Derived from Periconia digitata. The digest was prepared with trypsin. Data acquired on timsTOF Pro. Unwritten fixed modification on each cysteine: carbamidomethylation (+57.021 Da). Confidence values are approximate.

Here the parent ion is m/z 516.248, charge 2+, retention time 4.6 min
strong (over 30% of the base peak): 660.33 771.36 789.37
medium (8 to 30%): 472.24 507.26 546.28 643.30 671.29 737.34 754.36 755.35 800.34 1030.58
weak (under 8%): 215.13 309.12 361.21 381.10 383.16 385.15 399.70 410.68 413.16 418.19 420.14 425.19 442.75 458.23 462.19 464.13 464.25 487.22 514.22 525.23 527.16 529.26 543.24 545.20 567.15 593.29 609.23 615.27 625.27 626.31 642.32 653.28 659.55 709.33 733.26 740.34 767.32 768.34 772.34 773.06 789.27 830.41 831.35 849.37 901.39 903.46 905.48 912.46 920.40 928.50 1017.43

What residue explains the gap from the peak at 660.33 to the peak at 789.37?
The match is glutamate (E): gap 129.04, residue mass 129.04.

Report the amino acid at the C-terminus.
Residue: lysine (K).

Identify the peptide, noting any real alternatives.
ELENGQDVK
Assignment confidence: 99%

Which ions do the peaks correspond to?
{"546.28": "y5", "660.33": "y6", "789.37": "y7", "543.24": "b5", "671.29": "b6", "472.24": "y4-NH3", "529.26": "y5-NH3", "642.32": "y6-H2O", "643.30": "y6-NH3", "771.36": "y7-H2O", "772.34": "y7-NH3", "525.23": "b5-H2O", "653.28": "b6-H2O", "215.13": "a2"}

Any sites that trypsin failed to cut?
None.

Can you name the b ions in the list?
b5 and b6.

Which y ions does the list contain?
y5, y6 and y7.

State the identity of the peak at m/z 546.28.
That's y5 at m/z 546.28, in other words the last 5 residues (GQDVK), charge 1+.